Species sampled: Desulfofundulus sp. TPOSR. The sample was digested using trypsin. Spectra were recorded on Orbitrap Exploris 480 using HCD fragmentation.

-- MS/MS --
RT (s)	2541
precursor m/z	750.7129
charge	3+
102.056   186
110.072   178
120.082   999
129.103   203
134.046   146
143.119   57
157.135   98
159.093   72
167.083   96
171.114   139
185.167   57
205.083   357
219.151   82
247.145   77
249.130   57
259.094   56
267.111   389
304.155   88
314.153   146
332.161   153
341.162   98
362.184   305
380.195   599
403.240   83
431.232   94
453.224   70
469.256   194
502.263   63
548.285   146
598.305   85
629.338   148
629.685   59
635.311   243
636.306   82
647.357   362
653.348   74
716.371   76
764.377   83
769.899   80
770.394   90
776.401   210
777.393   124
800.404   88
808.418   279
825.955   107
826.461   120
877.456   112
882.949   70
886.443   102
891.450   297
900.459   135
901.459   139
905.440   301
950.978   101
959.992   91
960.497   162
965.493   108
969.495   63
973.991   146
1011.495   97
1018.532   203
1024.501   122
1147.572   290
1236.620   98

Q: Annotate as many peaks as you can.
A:
134.046 y1
205.083 y2
304.155 y3
635.311 y6
267.111 b2
380.195 b3
548.285 b5
647.357 b6
776.401 b7
905.440 b8
453.224 b8²⁺
1018.532 b9
1147.572 b10
808.418 b14²⁺
900.459 b16²⁺
973.991 b17²⁺
362.184 b3-H2O
629.338 b6-H2O
891.450 b16-H2O²⁺
965.493 b17-NH3²⁺
143.119 int(AV-CO)
171.114 int(AV)
219.151 int(FV-CO)
247.145 int(FV)
259.094 int(EE)
314.153 int(PSF-H2O)
332.161 int(PSF)
341.162 int(GPW)
431.232 int(PSFV)
469.256 int(KGPW)
102.056 Imm-E
110.072 Imm-H
120.082 Imm-F
159.093 Imm-W

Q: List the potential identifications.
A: HEIPAVEELEKGPWPSFVAD
Assignment confidence: 0.99

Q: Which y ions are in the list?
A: y1, y2, y3 and y6.

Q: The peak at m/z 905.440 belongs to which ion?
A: m/z 905.440 represents b8, namely the first 8 residues (HEIPAVEE), charge 1+.

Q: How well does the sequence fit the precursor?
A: m/z (calc) = 750.7074; error = +7.3 ppm.